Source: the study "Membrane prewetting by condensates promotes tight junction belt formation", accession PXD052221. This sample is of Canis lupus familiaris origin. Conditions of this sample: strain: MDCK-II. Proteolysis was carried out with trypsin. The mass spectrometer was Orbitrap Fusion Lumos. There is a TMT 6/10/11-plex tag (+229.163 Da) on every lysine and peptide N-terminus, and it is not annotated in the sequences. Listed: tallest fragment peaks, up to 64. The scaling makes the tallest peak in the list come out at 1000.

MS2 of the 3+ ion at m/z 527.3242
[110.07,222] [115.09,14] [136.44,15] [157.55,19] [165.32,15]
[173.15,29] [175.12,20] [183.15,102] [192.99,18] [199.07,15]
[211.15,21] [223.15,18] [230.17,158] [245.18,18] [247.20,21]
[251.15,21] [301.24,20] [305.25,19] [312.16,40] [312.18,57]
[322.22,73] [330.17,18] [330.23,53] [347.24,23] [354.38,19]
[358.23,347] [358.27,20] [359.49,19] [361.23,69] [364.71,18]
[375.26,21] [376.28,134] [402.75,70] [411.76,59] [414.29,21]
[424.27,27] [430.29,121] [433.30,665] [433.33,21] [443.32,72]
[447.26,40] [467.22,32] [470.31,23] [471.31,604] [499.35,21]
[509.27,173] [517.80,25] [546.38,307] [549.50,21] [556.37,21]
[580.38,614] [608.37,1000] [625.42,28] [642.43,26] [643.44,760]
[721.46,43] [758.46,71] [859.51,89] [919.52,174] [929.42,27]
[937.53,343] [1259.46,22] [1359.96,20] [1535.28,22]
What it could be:
1) QIHLTDPLGK, 99%
PTMs: only the fixed ones
Bond coverage: 9 of 9
Measured neutral mass: 1578.951 Da
Order not shown by the fragments: none
Fragment matches: Imm-H 110.07, int. PL-CO 183.15, int. PL 211.15, int. IH-CO 223.15, whole tag 230.17, int. IH 251.15, int. LTD-H2O 312.16, y4^2+ 322.22, int. LTD 330.17, a1 330.23, b1 358.23, y1-H2O 358.27, b4^2+ 361.23, y1 376.28, b5-H2O^2+ 402.75, b5^2+ 411.76, y2 433.30, a2 443.32, int. HLTD 467.22, b2 471.31, b7^2+ 517.80, y3 546.38, a3 580.38, b3 608.37, y4-H2O 625.42, y4 643.44, b4 721.46, y5 758.46, y6 859.51, b6-H2O 919.52, b6 937.53